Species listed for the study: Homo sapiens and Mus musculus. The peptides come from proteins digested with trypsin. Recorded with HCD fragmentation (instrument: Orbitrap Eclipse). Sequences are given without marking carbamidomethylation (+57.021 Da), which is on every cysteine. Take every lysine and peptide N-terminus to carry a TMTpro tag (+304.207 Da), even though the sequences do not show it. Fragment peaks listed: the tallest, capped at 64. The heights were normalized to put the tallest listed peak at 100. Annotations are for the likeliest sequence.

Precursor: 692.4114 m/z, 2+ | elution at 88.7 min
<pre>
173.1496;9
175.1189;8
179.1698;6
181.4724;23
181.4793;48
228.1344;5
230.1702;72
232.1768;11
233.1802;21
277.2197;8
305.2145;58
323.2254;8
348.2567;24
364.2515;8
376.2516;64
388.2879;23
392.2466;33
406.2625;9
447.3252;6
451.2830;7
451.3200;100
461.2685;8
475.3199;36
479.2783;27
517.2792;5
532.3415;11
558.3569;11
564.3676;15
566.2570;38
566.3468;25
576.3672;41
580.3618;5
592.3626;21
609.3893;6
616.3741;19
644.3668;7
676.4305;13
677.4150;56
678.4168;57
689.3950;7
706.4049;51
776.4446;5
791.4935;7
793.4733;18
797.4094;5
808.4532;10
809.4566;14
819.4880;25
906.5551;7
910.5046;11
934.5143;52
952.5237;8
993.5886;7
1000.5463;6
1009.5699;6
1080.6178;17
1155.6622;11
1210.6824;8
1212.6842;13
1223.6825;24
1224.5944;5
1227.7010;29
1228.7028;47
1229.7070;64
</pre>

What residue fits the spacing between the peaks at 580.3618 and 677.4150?
Measured gap 97.0532 versus residue mass 97.0528: a match to proline (P).

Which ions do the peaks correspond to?
- 451.3200: y1+
- 376.2516: b1+
- 305.2145: tag ion
- 677.4150: y3+
- 576.3672: b3+
- 475.3199: b2+
- 348.2567: a1+
- 558.3569: b3-H2O+
- 808.4532: y4+
- 689.3950: b4-H2O+
- 447.3252: a2+
- 580.3618: y2+

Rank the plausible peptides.
1. AVTMPEK - 98%

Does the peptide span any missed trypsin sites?
Zero.